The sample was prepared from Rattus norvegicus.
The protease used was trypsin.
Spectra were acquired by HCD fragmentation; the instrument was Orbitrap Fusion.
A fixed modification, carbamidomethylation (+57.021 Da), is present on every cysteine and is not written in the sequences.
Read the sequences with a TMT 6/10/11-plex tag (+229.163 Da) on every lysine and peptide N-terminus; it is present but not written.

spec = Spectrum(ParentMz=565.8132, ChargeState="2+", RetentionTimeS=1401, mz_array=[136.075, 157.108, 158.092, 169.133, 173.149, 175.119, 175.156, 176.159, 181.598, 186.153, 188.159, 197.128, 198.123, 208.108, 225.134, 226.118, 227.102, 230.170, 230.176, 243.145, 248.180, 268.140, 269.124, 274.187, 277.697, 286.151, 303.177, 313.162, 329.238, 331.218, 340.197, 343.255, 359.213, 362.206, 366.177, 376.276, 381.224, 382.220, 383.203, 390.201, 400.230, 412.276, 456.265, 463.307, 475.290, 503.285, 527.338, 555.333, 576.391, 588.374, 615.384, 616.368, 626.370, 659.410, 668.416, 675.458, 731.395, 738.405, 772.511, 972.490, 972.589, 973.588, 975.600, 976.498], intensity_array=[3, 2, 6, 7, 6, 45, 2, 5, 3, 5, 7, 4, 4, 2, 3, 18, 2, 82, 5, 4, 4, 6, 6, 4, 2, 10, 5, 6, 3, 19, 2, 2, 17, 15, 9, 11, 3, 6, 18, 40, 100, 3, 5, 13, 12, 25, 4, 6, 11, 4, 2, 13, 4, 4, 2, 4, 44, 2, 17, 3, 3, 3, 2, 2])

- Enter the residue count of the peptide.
  Length: 7 residues.

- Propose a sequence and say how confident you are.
  #1 CLLDPQR, firm

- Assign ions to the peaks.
  400.230 [y3]; 230.170 [cleaved tag]; 175.119 [y1]; 731.395 [b4]; 390.201 [b1]; 503.285 [b2]; 226.118 [internal PQ]; 383.203 [y3-17]; 362.206 [a1]; 616.368 [b3]; 475.290 [a2]; 286.151 [y2-17]; 158.092 [y1-17]; 382.220 [y3-18]; 303.177 [y2]; 198.123 [internal PQ-28]; 588.374 [a3]; 157.108 [y1-18]

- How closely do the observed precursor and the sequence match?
  Since the calculated m/z is 565.8131, the error works out to +0.2 ppm.

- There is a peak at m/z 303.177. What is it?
  m/z 303.177, ion y2, the last 2 residues (QR), charge 1+.

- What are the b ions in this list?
  b1, b2, b3 and b4.

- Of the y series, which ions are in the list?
  y1, y2 and y3.